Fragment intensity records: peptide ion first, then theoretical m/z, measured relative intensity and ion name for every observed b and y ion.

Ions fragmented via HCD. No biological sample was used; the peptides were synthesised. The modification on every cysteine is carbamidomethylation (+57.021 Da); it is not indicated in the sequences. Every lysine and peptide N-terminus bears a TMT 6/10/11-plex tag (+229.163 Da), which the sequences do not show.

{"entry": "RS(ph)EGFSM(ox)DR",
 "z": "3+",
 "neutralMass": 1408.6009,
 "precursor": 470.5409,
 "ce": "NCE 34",
 "mz": [175.119, 193.639, 262.610, 277.138, 290.146, 336.145, 341.660, 370.171, 386.271, 437.181, 443.705, 487.221, 524.213, 618.252, 671.282, 728.303, 857.346],
 "I": [999, 360, 40, 549, 110, 50, 190, 330, 50, 70, 200, 50, 370, 90, 90, 110, 50],
 "assignment": ["y1", "b1^2", "y4^2", "b2^2", "y2", "y5^2", "b3^2", "b4^2", "b1", "y3", "b5^2", "b6^2", "y4", "b8^2", "y5", "y6", "y7"]}

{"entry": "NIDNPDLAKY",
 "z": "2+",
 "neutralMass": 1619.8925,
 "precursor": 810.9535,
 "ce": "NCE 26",
 "mz": [344.213, 457.297, 539.339, 572.324, 610.376, 686.367, 720.417, 723.460, 838.487, 898.447, 935.540, 1011.531, 1049.583, 1164.610, 1277.694],
 "I": [178, 214, 143, 999, 107, 428, 714, 464, 71, 642, 535, 178, 963, 357, 178],
 "assignment": ["b1", "b2", "y2", "b3", "y3", "b4", "b9^2", "y4", "y5", "b6", "y6", "b7", "y7", "y8", "y9"]}

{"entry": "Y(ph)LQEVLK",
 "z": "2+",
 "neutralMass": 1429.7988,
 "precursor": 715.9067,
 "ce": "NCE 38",
 "mz": [376.276, 473.200, 489.360, 586.284, 588.428, 714.343, 717.471, 843.385, 845.529, 942.453, 958.613, 1055.538],
 "I": [999, 519, 440, 170, 260, 270, 200, 400, 150, 330, 180, 180],
 "assignment": ["y1", "b1", "y2", "b2", "y3", "b3", "y4", "b4", "y5", "b5", "y6", "b6"]}

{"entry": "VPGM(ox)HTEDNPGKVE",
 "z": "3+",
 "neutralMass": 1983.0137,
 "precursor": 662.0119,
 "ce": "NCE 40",
 "mz": [148.060, 329.239, 379.734, 384.207, 434.731, 483.313, 499.252, 556.766, 604.387, 613.787, 630.348, 661.408, 662.314, 758.461, 767.407, 872.504, 987.531, 1116.573, 1217.621],
 "I": [50, 639, 390, 170, 160, 330, 30, 90, 150, 40, 390, 340, 140, 999, 40, 210, 110, 70, 30],
 "assignment": ["y1", "b1", "y5^2", "b5^2", "b6^2", "b3", "b7^2", "b8^2", "y3", "b9^2", "b4", "y4", "b10^2", "y5", "b5", "y6", "y7", "y8", "y9"]}

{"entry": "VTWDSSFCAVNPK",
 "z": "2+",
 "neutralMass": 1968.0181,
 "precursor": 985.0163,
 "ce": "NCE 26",
 "mz": [329.239, 376.276, 430.286, 473.328, 587.371, 616.366, 686.440, 731.393, 757.477, 818.425, 905.457, 917.508, 1052.525, 1064.576, 1151.608, 1212.556, 1238.640, 1283.593, 1353.667, 1382.661, 1496.704, 1539.746, 1640.794],
 "I": [270, 100, 140, 999, 420, 80, 90, 440, 80, 70, 70, 90, 80, 60, 40, 80, 280, 130, 80, 250, 360, 50, 100],
 "assignment": ["b1", "y1", "b2", "y2", "y3", "b3", "y4", "b4", "y5", "b5", "b6", "y6", "b7", "y7", "y8", "b8", "y9", "b9", "y10", "b10", "b11", "y11", "y12"]}

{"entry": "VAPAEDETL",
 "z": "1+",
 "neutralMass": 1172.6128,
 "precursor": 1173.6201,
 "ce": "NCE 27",
 "mz": [329.239, 400.276, 497.328, 568.366, 606.262, 697.408, 774.352, 812.435, 845.389, 941.478, 1042.525],
 "I": [410, 999, 30, 180, 10, 300, 470, 659, 410, 340, 240],
 "assignment": ["b1", "b2", "b3", "b4", "y5", "b5", "y7", "b6", "y8", "b7", "b8"]}

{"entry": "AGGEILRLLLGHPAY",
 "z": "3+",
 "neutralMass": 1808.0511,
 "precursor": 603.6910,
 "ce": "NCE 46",
 "mz": [182.081, 253.118, 301.207, 350.171, 358.229, 415.250, 463.785, 520.327, 544.293, 576.869, 633.411, 657.377, 661.922, 730.451, 770.461, 926.562, 1152.730, 1322.836],
 "I": [200, 270, 150, 290, 50, 70, 500, 260, 470, 370, 330, 470, 999, 130, 170, 30, 50, 60],
 "assignment": ["y1", "y2", "b1", "y3", "b2", "b3", "b7^2", "b8^2", "b4", "b9^2", "b10^2", "b5", "b11^2", "b12^2", "b6", "b7", "b9", "b11"]}

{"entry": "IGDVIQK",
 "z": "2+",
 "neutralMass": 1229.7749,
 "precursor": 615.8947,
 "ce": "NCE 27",
 "mz": [343.254, 376.276, 400.276, 504.334, 515.303, 614.371, 617.418, 716.487, 727.455, 831.514, 855.514, 888.535],
 "I": [400, 220, 60, 210, 999, 220, 260, 689, 120, 30, 80, 270],
 "assignment": ["b1", "y1", "b2", "y2", "b3", "b4", "y3", "y4", "b5", "y5", "b6", "y6"]}

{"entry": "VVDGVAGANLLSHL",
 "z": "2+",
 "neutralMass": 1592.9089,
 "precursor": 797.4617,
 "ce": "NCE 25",
 "mz": [269.161, 329.239, 356.193, 428.307, 469.277, 543.334, 582.361, 699.424, 731.914, 770.461, 824.462, 827.482, 895.500, 898.520, 1012.562, 1051.589, 1125.646, 1166.616, 1238.731, 1265.685, 1325.763],
 "I": [809, 200, 789, 170, 200, 649, 90, 150, 999, 260, 90, 90, 70, 220, 230, 440, 300, 80, 639, 110, 490],
 "assignment": ["y2", "b1", "y3", "b2", "y4", "b3", "y5", "b5", "b13^2", "b6", "y8", "b7", "y9", "b8", "b9", "y11", "b10", "y12", "b11", "y13", "b12"]}

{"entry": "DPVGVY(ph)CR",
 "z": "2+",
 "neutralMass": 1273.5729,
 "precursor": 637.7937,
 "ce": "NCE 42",
 "mz": [175.119, 335.150, 345.197, 442.250, 541.318, 578.179, 598.340, 677.248, 697.408, 734.269, 833.338, 930.390],
 "I": [999, 30, 470, 30, 60, 30, 240, 30, 80, 120, 30, 360],
 "assignment": ["y1", "y2", "b1", "b2", "b3", "y3", "b4", "y4", "b5", "y5", "y6", "y7"]}

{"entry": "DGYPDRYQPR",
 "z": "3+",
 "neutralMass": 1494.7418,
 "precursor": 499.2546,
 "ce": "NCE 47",
 "mz": [175.119, 272.172, 345.197, 360.201, 400.230, 402.219, 466.241, 467.235, 563.294, 565.282, 576.283, 661.322, 777.362],
 "I": [719, 380, 659, 270, 150, 999, 80, 150, 390, 579, 200, 30, 140],
 "assignment": ["y1", "y2", "b1", "y5^2", "y3", "b2", "y7^2", "b6^2", "y4", "b3", "y9^2", "b9^2", "b5"]}